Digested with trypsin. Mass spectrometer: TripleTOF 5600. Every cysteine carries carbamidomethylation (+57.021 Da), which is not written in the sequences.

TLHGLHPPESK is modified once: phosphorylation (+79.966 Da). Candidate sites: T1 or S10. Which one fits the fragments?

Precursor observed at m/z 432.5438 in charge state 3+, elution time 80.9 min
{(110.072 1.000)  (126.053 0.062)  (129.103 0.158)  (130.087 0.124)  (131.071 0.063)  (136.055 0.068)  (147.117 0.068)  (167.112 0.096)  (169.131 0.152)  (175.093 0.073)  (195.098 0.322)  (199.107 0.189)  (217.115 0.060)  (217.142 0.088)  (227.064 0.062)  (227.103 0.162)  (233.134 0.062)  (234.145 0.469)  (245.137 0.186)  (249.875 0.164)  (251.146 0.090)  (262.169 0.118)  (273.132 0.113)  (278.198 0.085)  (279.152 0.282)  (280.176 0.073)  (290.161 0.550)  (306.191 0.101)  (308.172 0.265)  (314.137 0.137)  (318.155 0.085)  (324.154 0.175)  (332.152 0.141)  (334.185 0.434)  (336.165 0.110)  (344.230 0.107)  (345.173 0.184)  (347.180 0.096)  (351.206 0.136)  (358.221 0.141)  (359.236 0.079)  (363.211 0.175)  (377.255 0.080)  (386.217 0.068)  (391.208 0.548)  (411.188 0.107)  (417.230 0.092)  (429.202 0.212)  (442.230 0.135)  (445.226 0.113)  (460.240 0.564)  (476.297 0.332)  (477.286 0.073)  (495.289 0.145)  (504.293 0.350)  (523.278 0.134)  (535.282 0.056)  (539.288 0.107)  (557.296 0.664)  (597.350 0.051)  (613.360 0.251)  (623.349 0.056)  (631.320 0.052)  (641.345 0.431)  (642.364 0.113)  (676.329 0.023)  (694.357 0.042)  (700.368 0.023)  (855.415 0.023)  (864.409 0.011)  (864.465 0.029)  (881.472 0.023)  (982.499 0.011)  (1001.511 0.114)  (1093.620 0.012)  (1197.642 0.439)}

The site is T1: T(ph)LHGLHPPESK. A modification at T1 accounts for y2 at 234.145, y4 at 460.240 and y5 at 557.296, whereas one at S10 does not.

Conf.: 0.99
Peak annotations:
ion	m/z
y2	234.145
y4	460.240
y5	557.296
y5(2+)	279.152
y6	694.357
y8	864.465
y9	1001.511
y1-H2O	129.103
y1-NH3	130.087
y2-NH3	217.115
y3-H2O	345.173
y4-H2O	442.230
y5-H2O	539.288
y6-H2O	676.329
b3-H3PO4	334.185
b4-H3PO4	391.208
b5-H3PO4	504.293
b6-H3PO4	641.345
internal PE-CO	199.107
internal PE	227.103
internal LHG	308.172
internal PES	314.137
internal PPE	324.154
internal PPES	411.188
immonium H	110.072